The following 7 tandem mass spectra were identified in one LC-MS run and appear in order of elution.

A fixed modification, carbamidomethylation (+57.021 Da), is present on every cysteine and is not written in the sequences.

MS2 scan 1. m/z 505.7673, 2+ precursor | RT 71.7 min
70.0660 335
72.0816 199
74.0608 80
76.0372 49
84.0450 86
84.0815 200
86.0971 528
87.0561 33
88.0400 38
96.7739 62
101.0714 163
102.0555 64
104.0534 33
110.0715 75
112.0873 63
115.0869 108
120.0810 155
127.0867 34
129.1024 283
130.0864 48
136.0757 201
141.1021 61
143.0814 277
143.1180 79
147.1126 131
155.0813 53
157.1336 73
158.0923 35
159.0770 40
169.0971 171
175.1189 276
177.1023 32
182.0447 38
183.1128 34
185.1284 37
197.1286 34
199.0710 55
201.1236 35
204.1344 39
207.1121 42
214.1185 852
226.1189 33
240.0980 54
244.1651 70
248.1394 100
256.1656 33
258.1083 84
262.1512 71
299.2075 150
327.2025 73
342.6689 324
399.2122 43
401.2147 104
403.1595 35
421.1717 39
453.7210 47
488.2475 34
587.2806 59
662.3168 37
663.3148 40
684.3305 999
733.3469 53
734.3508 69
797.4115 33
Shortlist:
1. AAALPGEPER: 99%
Monoisotopic mass: 1009.5193 Da; Observed mass: 1009.520 Da
Fragment matches: 175.12 (y1 +R), 401.21 (y3 +PE), 587.28 (y5 +GE), 684.33 (y6 +P), 342.67 (y6++), 797.41 (y7 +L), 399.21 (y7++), 143.08 (b2 +AA), 214.12 (b3 +A), 327.20 (b4 +L), 158.09 (y1-NH3), 115.09 (a2), 299.21 (a4), 127.09 (int PG-CO), 155.08 (int PG), 157.13 (int AL-CO), 185.13 (int AL), 256.17 (int AAL), 70.07 (immonium P), 84.05 (immonium E-H2O), 86.10 (immonium L/I), 102.06 (immonium E), 112.09 (immonium R-NH3)

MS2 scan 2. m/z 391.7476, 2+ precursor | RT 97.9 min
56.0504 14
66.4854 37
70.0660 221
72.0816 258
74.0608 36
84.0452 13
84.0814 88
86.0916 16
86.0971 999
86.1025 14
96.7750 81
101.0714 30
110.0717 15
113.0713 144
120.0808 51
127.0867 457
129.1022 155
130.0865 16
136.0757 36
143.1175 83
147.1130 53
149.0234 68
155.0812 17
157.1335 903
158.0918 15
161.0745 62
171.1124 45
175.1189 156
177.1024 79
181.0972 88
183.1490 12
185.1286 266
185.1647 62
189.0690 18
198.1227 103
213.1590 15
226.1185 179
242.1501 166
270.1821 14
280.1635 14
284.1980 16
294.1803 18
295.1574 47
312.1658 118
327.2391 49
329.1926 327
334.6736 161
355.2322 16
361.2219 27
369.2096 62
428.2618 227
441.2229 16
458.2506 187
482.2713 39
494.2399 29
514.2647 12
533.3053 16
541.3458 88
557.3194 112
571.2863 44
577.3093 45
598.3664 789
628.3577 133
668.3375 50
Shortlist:
1. ALGLVPGR: 98%
Monoisotopic mass: 781.4810 Da; Observed mass: 781.481 Da
Fragment matches: 175.12 (y1 +R), 329.19 (y3 +PG), 428.26 (y4 +V), 541.35 (y5 +L), 598.37 (y6 +G), 185.13 (b2 +AL), 242.15 (b3 +G), 355.23 (b4 +L), 158.09 (y1-NH3), 312.17 (y3-NH3), 157.13 (a2), 327.24 (a4), 127.09 (int PG-CO), 143.12 (int LG-CO), 155.08 (int PG), 171.11 (int LG), 185.16 (int LV-CO), 213.16 (int LV), 270.18 (int GLV), 284.20 (int LGL), 70.07 (immonium P), 72.08 (immonium V), 86.10 (immonium L/I)

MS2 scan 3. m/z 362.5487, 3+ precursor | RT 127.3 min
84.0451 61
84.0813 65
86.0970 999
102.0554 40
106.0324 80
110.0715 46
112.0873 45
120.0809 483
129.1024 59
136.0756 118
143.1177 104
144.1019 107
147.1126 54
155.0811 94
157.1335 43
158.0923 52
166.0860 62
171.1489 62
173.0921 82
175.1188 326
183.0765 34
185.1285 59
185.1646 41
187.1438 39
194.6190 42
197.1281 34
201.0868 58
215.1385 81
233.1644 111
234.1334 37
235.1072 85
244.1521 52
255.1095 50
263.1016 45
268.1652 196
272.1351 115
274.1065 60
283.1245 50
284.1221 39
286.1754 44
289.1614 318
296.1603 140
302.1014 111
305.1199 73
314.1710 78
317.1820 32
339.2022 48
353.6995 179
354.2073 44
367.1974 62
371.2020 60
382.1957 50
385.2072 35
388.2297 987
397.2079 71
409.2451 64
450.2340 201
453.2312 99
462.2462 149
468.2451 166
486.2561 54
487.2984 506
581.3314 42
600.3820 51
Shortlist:
1. EALATLVVNR: 99%
Monoisotopic mass: 1084.6241 Da; Observed mass: 1084.624 Da
Fragment matches: 175.12 (y1 +R), 289.16 (y2 +N), 388.23 (y3 +V), 194.62 (y3++), 487.30 (y4 +V), 244.15 (y4++), 600.38 (y5 +L), 201.09 (b2 +EA), 314.17 (b3 +L), 385.21 (b4 +A), 486.26 (b5 +T), 158.09 (y1-NH3), 272.14 (y2-NH3), 371.20 (y3-NH3), 183.08 (b2-H2O), 296.16 (b3-H2O), 367.20 (b4-H2O), 468.25 (b5-H2O), 581.33 (b6-H2O), 102.06 (a1), 173.09 (a2), 286.18 (a3), 157.13 (int AL-CO), 185.13 (int AL), 187.14 (int TL-CO), 197.13 (int TL-H2O), 215.14 (int TL), 84.05 (immonium E-H2O), 86.10 (immonium L/I), 112.09 (immonium R-NH3)

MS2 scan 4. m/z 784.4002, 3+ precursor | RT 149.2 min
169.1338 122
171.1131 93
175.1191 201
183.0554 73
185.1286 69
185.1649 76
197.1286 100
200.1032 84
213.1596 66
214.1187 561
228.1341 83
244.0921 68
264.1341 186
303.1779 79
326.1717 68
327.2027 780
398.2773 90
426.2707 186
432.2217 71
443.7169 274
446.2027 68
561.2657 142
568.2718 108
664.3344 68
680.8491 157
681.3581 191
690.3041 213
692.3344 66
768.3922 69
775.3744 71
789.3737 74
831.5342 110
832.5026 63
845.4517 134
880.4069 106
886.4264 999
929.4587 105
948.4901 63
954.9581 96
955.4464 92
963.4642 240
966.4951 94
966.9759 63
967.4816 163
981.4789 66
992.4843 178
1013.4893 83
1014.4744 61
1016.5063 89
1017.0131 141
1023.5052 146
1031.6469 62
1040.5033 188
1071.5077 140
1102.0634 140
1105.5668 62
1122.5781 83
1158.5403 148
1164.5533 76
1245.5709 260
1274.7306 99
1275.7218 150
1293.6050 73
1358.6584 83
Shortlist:
1. VNLVPVENQLSSGQPVEEEQR: 99%
Monoisotopic mass: 2350.1765 Da; Observed mass: 2350.179 Da
Fragment matches: 175.12 (y1 +R), 303.18 (y2 +Q), 432.22 (y3 +E), 561.27 (y4 +E), 690.30 (y5 +E), 789.37 (y6 +V), 886.43 (y7 +P), 443.72 (y7++), 1071.51 (y9 +GQ), 1158.54 (y10 +S), 1245.57 (y11 +S), 1358.66 (y12 +L), 963.46 (y17++), 214.12 (b2 +VN), 327.20 (b3 +L), 426.27 (b4 +V), 954.96 (y17-NH3++), 398.28 (a4), 169.13 (int VP-CO), 185.16 (int LV-CO), 197.13 (int VP), 213.16 (int LV), 228.13 (int NL), 244.09 (int EN), 326.17 (int PVE), 568.27 (int PVENQ), 681.36 (int PVENQL)

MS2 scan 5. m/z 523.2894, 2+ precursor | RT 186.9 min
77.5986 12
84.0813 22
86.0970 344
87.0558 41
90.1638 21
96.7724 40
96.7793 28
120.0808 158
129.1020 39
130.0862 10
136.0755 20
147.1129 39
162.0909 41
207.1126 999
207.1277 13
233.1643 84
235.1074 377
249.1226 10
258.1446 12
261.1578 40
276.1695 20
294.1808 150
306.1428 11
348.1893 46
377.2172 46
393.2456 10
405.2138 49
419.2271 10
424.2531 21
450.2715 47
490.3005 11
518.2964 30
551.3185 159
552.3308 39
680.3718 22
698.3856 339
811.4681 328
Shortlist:
1. SFIFTGVFK: 99%
Monoisotopic mass: 1044.5644 Da; Observed mass: 1044.564 Da
Fragment matches: 147.11 (y1 +K), 294.18 (y2 +F), 393.25 (y3 +V), 450.27 (y4 +G), 551.32 (y5 +T), 698.39 (y6 +F), 811.47 (y7 +I), 235.11 (b2 +SF), 348.19 (b3 +I), 129.10 (y1-H2O), 130.09 (y1-NH3), 276.17 (y2-H2O), 680.37 (y6-H2O), 207.11 (a2), 233.16 (int FI-CO), 249.12 (int FT), 258.14 (int TGV), 261.16 (int FI), 306.14 (int FTG), 405.21 (int FTGV), 419.23 (int IFTG), 84.08 (immonium K-NH3), 86.10 (immonium L/I), 120.08 (immonium F)

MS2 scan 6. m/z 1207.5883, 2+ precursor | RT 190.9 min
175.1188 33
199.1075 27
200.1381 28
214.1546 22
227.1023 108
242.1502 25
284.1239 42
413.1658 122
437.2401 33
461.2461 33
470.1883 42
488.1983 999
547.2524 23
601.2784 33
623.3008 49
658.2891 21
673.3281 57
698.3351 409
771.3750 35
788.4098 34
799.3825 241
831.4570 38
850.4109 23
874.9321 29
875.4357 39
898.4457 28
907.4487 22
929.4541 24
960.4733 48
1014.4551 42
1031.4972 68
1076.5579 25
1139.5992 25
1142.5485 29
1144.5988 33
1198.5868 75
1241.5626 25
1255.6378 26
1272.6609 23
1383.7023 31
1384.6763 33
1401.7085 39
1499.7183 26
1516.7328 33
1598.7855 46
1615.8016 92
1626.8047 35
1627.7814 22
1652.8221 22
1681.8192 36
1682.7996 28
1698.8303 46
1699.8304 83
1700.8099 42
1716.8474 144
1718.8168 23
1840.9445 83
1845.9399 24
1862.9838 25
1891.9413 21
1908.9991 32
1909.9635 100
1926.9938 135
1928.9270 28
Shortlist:
1. QSLAM(ox)QLNEKLEDVTPLPEGEG: 90%
Monoisotopic mass: 2413.1683 Da; Observed mass: 2413.162 Da
Fragment matches: 488.20 (y5), 601.28 (y6 +L), 698.34 (y7 +P), 799.38 (y8 +T), 898.45 (y9 +V), 1383.70 (y13), 1626.80 (y15 +NE), 547.25 (b5), 788.41 (b7 +QL), 1031.50 (b9 +NE), 1272.66 (b11 +KL), 1401.71 (b12 +E), 1516.73 (b13 +D), 1615.80 (b14 +V), 1716.85 (b15 +T), 907.45 (b16++ +P), 1926.99 (b17 +L), 470.19 (y5-H2O), 658.29 (b6-NH3), 771.38 (b7-NH3), 1014.46 (b9-NH3), 1142.55 (b10-NH3), 1255.64 (b11-NH3), 1384.68 (b12-NH3), 1499.72 (b13-NH3), 1598.79 (b14-NH3), 1698.83 (b15-H2O), 1699.83 (b15-NH3), 850.41 (b15-NH3++), 1862.98 (b17-CH4SO), 1909.00 (b17-H2O), 1909.96 (b17-NH3), 1198.59 (prec-H2O++), 199.11 (int TP), 214.15 (int QL-CO), 227.10 (int PE), 242.15 (int QL), 284.12 (int PEG), 413.17 (int PEGE), 437.24 (int PLPE), 623.30 (int PLPEGE)

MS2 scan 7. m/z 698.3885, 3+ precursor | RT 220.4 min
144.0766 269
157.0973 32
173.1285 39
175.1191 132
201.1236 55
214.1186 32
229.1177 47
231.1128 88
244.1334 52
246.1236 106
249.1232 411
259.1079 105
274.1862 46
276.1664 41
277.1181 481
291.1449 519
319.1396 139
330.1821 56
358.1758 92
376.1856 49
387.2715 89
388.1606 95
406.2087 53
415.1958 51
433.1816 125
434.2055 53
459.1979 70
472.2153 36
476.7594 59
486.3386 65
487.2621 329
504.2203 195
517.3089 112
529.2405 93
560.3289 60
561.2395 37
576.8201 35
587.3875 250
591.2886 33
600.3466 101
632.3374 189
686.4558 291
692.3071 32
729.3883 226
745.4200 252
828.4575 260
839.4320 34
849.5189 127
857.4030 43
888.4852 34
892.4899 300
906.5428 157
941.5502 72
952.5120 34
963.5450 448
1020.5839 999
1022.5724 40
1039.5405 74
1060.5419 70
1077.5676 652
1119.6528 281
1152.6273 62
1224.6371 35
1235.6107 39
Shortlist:
1. LSPSPSSGLVNLLVEIPAGSR: 90%
Monoisotopic mass: 2092.1528 Da; Observed mass: 2092.144 Da
Fragment matches: 175.12 (y1 +R), 487.26 (y5), 244.13 (y5++), 600.35 (y6 +I), 729.39 (y7 +E), 828.46 (y8 +V), 941.55 (y9 +L), 201.12 (b2 +LS), 1039.54 (b11), 1152.63 (b12 +L), 173.13 (a2)
Another precursor seems to contribute: EFVGGGYVTVLVR (2+), giving 274.19 (y2), 277.12 (b2), 376.19 (b3), 387.27 (y3), 486.34 (y4), 587.39 (y5), 686.46 (y6), 849.52 (y7), 906.54 (y8), 1020.58 (y10), 1119.65 (y11)

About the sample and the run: Experimental condition: organism: Synechococcus; treatment: cyanophage infection. Digestion enzyme: trypsin. The instrument was Q Exactive, and the fragmentation method was HCD.